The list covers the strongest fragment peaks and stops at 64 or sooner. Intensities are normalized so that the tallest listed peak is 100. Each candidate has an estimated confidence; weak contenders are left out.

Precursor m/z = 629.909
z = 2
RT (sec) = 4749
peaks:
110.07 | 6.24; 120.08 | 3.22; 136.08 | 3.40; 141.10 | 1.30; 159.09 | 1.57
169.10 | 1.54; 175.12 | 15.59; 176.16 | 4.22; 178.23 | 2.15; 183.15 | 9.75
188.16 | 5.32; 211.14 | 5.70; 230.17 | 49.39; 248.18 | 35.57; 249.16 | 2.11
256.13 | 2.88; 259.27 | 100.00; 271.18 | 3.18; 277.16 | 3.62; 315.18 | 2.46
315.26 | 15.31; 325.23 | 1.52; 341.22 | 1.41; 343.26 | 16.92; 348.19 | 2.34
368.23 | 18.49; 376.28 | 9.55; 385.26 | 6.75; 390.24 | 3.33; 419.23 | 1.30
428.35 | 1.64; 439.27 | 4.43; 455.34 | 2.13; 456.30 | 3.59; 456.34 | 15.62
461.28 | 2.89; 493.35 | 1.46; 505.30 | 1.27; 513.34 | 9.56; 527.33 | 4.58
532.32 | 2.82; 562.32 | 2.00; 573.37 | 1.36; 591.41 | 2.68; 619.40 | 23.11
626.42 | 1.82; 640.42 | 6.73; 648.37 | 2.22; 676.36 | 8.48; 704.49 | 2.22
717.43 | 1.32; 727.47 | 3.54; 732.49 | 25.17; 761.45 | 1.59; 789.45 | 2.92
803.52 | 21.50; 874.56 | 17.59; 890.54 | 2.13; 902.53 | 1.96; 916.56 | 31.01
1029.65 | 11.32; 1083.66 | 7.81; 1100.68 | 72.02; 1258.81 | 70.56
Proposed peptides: {"(+229.16)-ILYLAAPIR": "99%"}
Monoisotopic mass: 1257.8012 Da | Share of listed intensity explained: 52% | Bonds covered: 7 of 8 | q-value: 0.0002 | Organism: Bacillus subtilis | Precursor neutral mass: 1257.803 Da | Residues whose order the peaks leave open: P7-I8
What each peak is: 136.08 (imm(Y)), 175.12 (y1), 230.17 (intact tag), 271.18 (y2-17), 315.26 (a1), 343.26 (b1), 348.19 (YLA internal), 368.23 (y3-17), 385.26 (y3), 390.24 (LYL internal), 419.23 (YLAA internal), 428.35 (a2), 439.27 (y4-17), 456.30 (y4), 456.34 (b2), 461.28 (LYLA internal), 527.33 (y5), 591.41 (a3), 619.40 (b3), 640.42 (y6), 704.49 (a4), 732.49 (b4), 803.52 (b5), 874.56 (b6), 916.56 (y8), 1258.81 (precursor)

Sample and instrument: In terms of species, the sample is from Bacillus subtilis PY79. Conditions of this sample: strain: PY79; material: mature spores; extract: high pH reversed-phase peptide fraction; fraction: 8. Proteins were subjected to digestion with trypsin. The data come from Orbitrap Fusion.